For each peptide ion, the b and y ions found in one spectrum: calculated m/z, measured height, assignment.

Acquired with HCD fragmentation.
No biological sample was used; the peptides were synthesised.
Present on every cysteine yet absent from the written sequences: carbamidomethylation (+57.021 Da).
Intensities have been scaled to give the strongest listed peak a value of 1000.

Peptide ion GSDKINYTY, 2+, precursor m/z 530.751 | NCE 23
145.061   70 b2, 182.081   1000 y1, 283.129   620 y2, 388.183   50 b4, 389.690   100 b7(2+),
440.214   370 b8(2+), 446.192   70 y3, 501.267   120 b5, 560.235   40 y4, 615.310   240 b6,
778.373   830 b7, 801.414   30 y6, 879.421   720 b8, 916.441   90 y7

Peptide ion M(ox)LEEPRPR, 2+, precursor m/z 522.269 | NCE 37
175.119   280 y1, 261.127   120 b2, 263.166   1000 y4(2+), 272.172   200 y2, 327.688   220 y5(2+),
390.169   100 b3, 392.209   70 y6(2+), 448.751   200 y7(2+), 525.326   410 y4, 654.368   70 y5,
783.411   180 y6

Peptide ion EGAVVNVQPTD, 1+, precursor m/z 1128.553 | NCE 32
235.092   480 y2, 258.108   600 b3, 332.145   1000 y3, 357.177   870 b4, 456.245   360 b5,
460.204   310 y4, 570.288   490 b6, 669.357   480 b7, 797.415   210 b8

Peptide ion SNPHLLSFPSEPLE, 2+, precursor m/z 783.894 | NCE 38
148.060   120 y1, 202.082   110 b2, 261.145   490 y2, 299.135   30 b3, 358.197   1000 y3,
436.194   530 b4, 487.240   20 y4, 549.278   580 b5, 662.362   310 b6, 671.325   60 y6,
749.394   170 b7, 896.462   160 b8, 993.515   20 b9, 1080.547   20 b10, 1209.590   70 b11

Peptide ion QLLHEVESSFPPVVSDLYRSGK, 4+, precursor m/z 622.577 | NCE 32
147.113   40 y1, 242.150   30 b2, 362.211   40 y6(2+), 407.559   40 y11(3+), 439.910   380 y12(3+),
447.267   30 y4, 463.241   20 y8(2+), 512.775   40 y9(2+), 562.309   50 y10(2+), 610.331   40 y5,
610.835   340 y11(2+), 621.336   20 b5, 659.362   1000 y12(2+), 720.404   40 b6, 723.415   70 y6,
732.896   30 y13(2+), 749.387   20 y20(3+), 819.928   50 y15(2+), 838.442   30 y7, 849.446   40 b7,
884.449   30 y16(2+), 925.474   170 y8, 936.479   20 b8, 1023.511   40 b9, 1024.542   200 y9,
1123.611   30 y10, 1170.579   30 b10, 1220.663   110 y11, 1317.716   30 y12

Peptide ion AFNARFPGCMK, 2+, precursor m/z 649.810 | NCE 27
147.113   945 y1, 219.113   374 b2, 278.153   505 y2, 438.184   143 y3, 483.736   121 y8(2+),
511.237   330 b9(2+), 540.758   472 y9(2+), 560.294   385 b5, 592.258   923 y5, 614.292   648 y10(2+),
707.362   791 b6, 739.327   275 y6, 861.437   428 b8, 895.428   154 y7, 966.465   286 y8,
1021.467   1000 b9, 1080.508   374 y9, 1152.508   802 b10

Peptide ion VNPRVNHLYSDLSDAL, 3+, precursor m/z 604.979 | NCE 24
132.102   320 y1, 203.139   150 y2, 214.119   20 b2, 318.166   20 y3, 409.225   10 b7(2+),
465.767   30 b8(2+), 547.299   40 b9(2+), 590.815   30 b10(2+), 648.328   360 b11(2+), 704.870   200 b12(2+),
748.386   110 b13(2+), 805.900   1000 b14(2+), 817.443   20 b7, 841.418   520 b15(2+), 930.527   30 b8,
1093.590   20 b9

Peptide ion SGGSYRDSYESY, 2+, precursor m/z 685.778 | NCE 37
145.061   150 b2, 182.081   1000 y1, 202.082   60 b3, 269.113   450 y2, 289.114   60 b4,
608.279   130 b6, 723.306   180 b7, 810.338   270 b8, 973.401   300 b9, 1102.444   430 b10,
1189.476   90 b11

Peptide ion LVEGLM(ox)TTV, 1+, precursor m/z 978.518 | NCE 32
213.160   760 b2, 342.202   140 b3, 399.224   1000 b4, 467.217   670 y4, 512.308   500 b5,
659.343   360 b6, 760.391   210 b7, 766.365   250 y7

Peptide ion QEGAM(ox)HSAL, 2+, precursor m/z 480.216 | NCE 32
132.102   1000 y1, 203.139   262 y2, 258.108   250 b2, 290.171   83 y3, 335.634   107 b6(2+),
351.666   119 y7(2+), 379.150   60 b7(2+), 386.167   36 b4, 414.669   131 b8(2+), 427.230   524 y4,
533.202   24 b5, 574.265   322 y5, 645.302   83 y6, 670.261   48 b6, 702.324   726 y7,
828.331   36 b8, 831.367   95 y8

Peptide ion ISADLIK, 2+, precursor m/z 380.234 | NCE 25
147.113   40 y1, 201.123   100 b2, 260.197   60 y2, 373.281   50 y3, 387.187   140 b4,
488.308   30 y4, 500.271   50 b5, 559.345   280 y5, 646.377   1000 y6